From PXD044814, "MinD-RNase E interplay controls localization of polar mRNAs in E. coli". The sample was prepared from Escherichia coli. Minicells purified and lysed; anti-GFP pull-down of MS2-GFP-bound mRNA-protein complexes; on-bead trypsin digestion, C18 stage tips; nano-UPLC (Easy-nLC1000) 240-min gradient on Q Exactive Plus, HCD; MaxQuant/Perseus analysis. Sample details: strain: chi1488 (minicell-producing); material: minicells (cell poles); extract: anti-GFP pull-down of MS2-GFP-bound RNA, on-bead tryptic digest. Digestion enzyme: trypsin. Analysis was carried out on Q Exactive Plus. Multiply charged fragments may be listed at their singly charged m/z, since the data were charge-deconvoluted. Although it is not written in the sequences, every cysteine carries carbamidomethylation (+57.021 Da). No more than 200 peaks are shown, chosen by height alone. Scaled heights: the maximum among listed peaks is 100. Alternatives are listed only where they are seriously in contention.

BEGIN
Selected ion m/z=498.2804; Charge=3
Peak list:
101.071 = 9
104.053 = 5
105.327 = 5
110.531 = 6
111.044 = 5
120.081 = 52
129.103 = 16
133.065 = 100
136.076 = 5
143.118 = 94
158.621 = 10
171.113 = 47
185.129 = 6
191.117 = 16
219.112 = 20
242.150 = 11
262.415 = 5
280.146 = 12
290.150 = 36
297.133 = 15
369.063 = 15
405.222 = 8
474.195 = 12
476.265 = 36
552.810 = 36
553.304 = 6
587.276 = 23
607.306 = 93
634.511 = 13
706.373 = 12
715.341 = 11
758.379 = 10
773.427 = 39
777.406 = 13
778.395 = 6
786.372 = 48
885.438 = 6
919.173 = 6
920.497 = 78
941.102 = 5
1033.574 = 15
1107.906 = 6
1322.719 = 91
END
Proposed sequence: AVAFALFGLQDRGK [probable, 90%]
Modifications: none
Elemental formula: C69H109N19O18
Precursor mass error: -0.3 ppm
Matched intensity: 53%
Bond coverage: 6 of 13
Precursor neutral mass: 1491.819 Da
What each peak is:
101.07 immonium Q
120.08 immonium F
129.10 y1-H2O
143.12 a2
171.11 b2
185.13 int. AL
191.12 int. AF-CO
219.11 int. AF
242.15 b3
290.15 int. AFA
552.81 y10^2+
773.43 y7
920.50 y8
1033.57 y9
1322.72 y12